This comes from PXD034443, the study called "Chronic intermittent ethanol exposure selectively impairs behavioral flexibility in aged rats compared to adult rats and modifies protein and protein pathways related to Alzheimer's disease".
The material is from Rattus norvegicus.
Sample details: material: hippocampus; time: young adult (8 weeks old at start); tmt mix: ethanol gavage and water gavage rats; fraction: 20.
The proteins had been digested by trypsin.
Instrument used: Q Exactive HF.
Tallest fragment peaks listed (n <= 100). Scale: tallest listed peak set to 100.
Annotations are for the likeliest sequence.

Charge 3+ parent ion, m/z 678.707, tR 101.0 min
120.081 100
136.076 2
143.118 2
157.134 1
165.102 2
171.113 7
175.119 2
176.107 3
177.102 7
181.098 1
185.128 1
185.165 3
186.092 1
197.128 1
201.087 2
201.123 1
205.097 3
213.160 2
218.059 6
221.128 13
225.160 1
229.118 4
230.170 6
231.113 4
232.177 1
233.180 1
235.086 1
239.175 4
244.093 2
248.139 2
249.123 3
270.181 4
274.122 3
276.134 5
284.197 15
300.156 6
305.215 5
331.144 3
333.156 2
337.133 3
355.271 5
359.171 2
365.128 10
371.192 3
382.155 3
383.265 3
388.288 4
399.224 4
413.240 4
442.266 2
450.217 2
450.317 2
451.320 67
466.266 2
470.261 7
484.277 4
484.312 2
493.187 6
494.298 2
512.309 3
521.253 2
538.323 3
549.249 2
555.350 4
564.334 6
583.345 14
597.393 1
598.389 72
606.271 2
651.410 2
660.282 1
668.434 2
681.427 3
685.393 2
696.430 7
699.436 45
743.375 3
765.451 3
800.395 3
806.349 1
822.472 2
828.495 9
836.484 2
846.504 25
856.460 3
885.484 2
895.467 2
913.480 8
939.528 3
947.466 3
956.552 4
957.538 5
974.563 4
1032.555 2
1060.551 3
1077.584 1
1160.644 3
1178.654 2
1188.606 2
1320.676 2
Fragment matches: {"imm. F": 120.081, "a2": 143.118, "int(AL-CO)": 157.134, "b2": 171.113, "int(GF-CO)": 177.102, "int(AL)": 185.128, "int(LV-CO)": 185.165, "int(EA)": 201.087, "int(VE-CO)": 201.123, "int(GF)": 205.097, "int(LV)": 213.160, "int(C(+57.02)G)": 218.059, "int(FT-CO)": 221.128, "int(VE)": 229.118, "int(FT-H2O)": 231.113, "int(FQ-CO)": 248.139, "int(FT)": 249.123, "int(GLV)": 270.181, "int(LC(+57.02))": 274.122, "int(FQ)": 276.134, "b3": 284.197, "int(VEA)": 300.156, "tag ion": 305.215, "int(LC(+57.02)G)": 331.144, "int(GFQ)": 333.156, "a4": 355.271, "int(C(+57.02)GF)": 365.128, "b4": 383.265, "int(GLVE)": 399.224, "int(LVEA)": 413.240, "y1": 451.320, "a5": 484.312, "int(C(+57.02)GFQ)": 493.187, "b5-H2O": 494.298, "b5": 512.309, "a6": 555.350, "b6": 583.345, "y2": 598.389, "a7": 668.434, "y3-H2O": 681.427, "b7": 696.430, "y3": 699.436, "y4-H2O": 828.495, "y4": 846.504, "b8": 856.460, "a9": 885.484, "b9-H2O": 895.467, "b9": 913.480, "y5-H2O": 956.552, "y5-NH3": 957.538, "y5": 974.563, "a10": 1032.555, "b10": 1060.551, "y7-H2O": 1160.644, "y7": 1178.654, "b11": 1188.606, "y8-H2O": 1320.676}
Interpretation: IGLVEALC(+57.02)GFQFTFK(+304.21) (confidence 0.99)
Modified residues: carbamidomethylation on C8 and a TMTpro tag on K15
Explained intensity: 84%
Species: Rattus norvegicus
Neutral mass: 2033.099 Da
Order not shown by the fragments: I1-G2